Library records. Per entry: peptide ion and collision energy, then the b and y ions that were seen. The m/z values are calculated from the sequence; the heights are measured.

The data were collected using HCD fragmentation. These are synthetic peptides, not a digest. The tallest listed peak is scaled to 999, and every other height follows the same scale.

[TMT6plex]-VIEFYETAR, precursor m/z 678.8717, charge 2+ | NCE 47
175.119	999	y1+
246.156	150	y2+
329.239	699	b1+
347.204	310	y3+
442.323	350	b2+
476.246	40	y4+
571.365	869	b3+
639.310	50	y5+
718.434	370	b4+
786.378	110	y6+
881.497	80	b5+
915.421	30	y7+
1010.540	30	b6+
1028.505	40	y8+
1182.624	20	b8+

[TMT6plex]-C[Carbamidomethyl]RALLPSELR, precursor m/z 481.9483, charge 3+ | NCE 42
175.119	809	y1+
252.642	30	y4++
273.655	340	b2++
288.203	979	y2+
301.169	160	y5++
309.173	190	b3++
365.715	230	b4++
390.201	110	b1+
417.246	70	y3+
422.257	360	b5++
470.784	120	b6++
504.278	330	y4+
514.300	270	b7++
578.821	330	b8++
601.330	999	y5+
617.339	70	b3+
635.363	60	b9++
714.414	260	y6+
730.423	80	b4+
827.499	110	y7+
843.507	100	b5+
898.536	110	y8+

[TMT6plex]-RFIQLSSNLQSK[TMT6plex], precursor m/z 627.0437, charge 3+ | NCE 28
193.639	20	b1++
232.158	20	y2++
267.173	20	b2++
296.187	70	y3++
323.716	30	b3++
352.729	50	y4++
376.276	250	y1+
386.271	20	b1+
387.745	120	b4++
409.750	10	y5++
444.287	140	b5++
453.266	10	y6++
463.308	959	y2+
487.803	200	b6++
496.782	10	y7++
531.319	200	b7++
553.324	30	y8++
588.340	999	b8++
591.366	899	y3+
644.882	889	b9++
646.424	30	b3+
704.450	210	y4+
708.912	569	b10++
752.428	130	b11++
774.482	40	b4+
818.493	80	y5+
887.566	30	b5+
905.525	90	y6+
974.598	50	b6+
992.557	50	y7+
1061.630	40	b7+
1175.673	100	b8+
1288.757	30	b9+

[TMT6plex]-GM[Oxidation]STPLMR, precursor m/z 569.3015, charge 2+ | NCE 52
175.119	999	y1+
287.192	230	b1+
306.159	100	y2+
419.243	20	y3+
434.227	70	b2+
516.296	490	y4+
521.259	40	b3+
617.344	270	y5+
622.307	70	b4+
704.376	170	y6+

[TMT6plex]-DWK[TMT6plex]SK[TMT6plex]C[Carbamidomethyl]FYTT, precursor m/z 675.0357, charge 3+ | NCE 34
120.066	120	y1+
221.113	150	y2+
345.197	999	b1+
384.177	10	y3+
444.771	130	b3++
488.287	50	b4++
531.276	90	b2+
666.916	80	b5++
746.915	80	y8++
820.465	80	b7++
839.955	180	y9++
901.997	40	b8++
1048.533	40	y6+
1135.566	40	y7+

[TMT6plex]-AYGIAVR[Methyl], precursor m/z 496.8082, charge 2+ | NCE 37
189.135	999	y1+
288.203	30	y2+
301.207	270	b1+
359.240	40	y3+
464.271	120	b2+
472.324	20	y4+
521.292	410	b3+
529.346	110	y5+
634.376	579	b4+
692.409	210	y6+
705.413	829	b5+
804.482	170	b6+

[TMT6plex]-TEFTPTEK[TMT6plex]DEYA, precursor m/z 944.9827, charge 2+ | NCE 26
331.218	100	b1+
460.260	210	b2+
607.329	220	b3+
696.892	160	b8++
708.377	430	b4+
754.406	999	b9++
805.429	40	b5+
818.927	669	b10++
854.446	190	y5+
900.459	669	b11++
906.477	40	b6+
983.488	50	y6+
1035.520	100	b7+
1084.536	40	y7+
1181.589	679	y8+
1282.636	220	y9+
1429.705	230	y10+
1558.747	120	y11+

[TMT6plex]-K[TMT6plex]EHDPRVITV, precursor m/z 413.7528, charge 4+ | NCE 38
110.071	50	Imm-H
118.086	70	y1+
219.134	30	y2+
285.181	20	b3+++
294.218	20	b1++
323.524	40	b4+++
358.739	120	b2++
407.908	120	b6+++
427.268	90	b3++
440.931	20	b7+++
484.782	999	b4++
684.440	20	y6+

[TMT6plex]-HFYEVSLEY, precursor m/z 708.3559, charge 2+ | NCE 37
182.081	210	y1+
367.229	420	b1+
403.705	619	b4++
453.240	90	b5++
496.756	90	b6++
514.298	619	b2+
677.361	420	b3+
806.403	999	b4+
905.472	230	b5+
992.504	240	b6+
1105.588	20	b7+
1234.631	10	b8+

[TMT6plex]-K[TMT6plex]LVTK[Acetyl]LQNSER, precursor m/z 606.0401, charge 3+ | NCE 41
175.119	999	y1+
294.218	549	b1++
304.162	60	y2+
350.760	599	b2++
391.194	100	y3+
400.294	470	b3++
450.818	300	b4++
505.237	170	y4+
535.871	789	b5++
587.428	180	b1+
592.413	270	b6++
633.295	200	y5+
656.442	160	b7++
700.512	100	b2+
713.463	90	b8++
746.379	310	y6+
799.581	100	b3+
900.628	60	b4+
916.485	140	y7+
1017.532	330	y8+
1070.734	60	b5+
1116.601	150	y9+
1229.685	160	y10+